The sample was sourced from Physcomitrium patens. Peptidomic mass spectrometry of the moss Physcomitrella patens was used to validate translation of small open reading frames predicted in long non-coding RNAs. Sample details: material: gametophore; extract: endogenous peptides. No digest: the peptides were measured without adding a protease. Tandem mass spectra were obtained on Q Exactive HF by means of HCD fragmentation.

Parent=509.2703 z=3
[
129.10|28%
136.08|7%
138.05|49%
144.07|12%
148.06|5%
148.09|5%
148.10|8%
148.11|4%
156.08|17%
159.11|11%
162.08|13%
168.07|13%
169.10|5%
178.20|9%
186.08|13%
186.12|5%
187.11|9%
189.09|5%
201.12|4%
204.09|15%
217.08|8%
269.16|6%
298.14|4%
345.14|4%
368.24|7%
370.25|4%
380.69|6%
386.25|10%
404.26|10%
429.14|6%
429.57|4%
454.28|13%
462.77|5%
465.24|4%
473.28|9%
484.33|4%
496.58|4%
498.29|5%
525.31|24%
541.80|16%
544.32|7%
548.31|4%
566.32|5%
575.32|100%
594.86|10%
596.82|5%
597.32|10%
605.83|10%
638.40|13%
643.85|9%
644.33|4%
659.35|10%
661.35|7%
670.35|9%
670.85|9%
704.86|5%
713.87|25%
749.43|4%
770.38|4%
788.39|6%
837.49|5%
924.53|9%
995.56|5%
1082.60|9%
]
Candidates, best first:
* VSEQSASAQLAGKIH, 99%
Modified residues: none
Chemical formula: C64H108N20O23
Theoretical neutral mass: 1524.7896 Da
Share of listed intensity explained: 37%
Bonds covered: 12 of 14
Organism: Physcomitrium patens
Measured neutral mass: 1524.789 Da
Residues whose order the peaks leave open: A8-Q9, G12-K13
Fragment matches:
y1: 156.08
y2: 269.16
y4: 454.28
y5: 525.31
y6: 638.40
y8: 837.49
y9: 924.53
y9^2+: 462.77
y10: 995.56
y10^2+: 498.29
y11: 1082.60
y11^2+: 541.80
y12^2+: 605.83
y13^2+: 670.35
y14^2+: 713.87
b2: 187.11
y7-NH3: 749.43
y12-H2O^2+: 596.82
y12-NH3^2+: 597.32
y13-H2O^2+: 661.35
y14-H2O^2+: 704.86
b2-H2O: 169.10
b3-H2O: 298.14
a2: 159.11
int SEQ: 345.14
int LAGK: 370.25
y13^2+ 13C: 670.85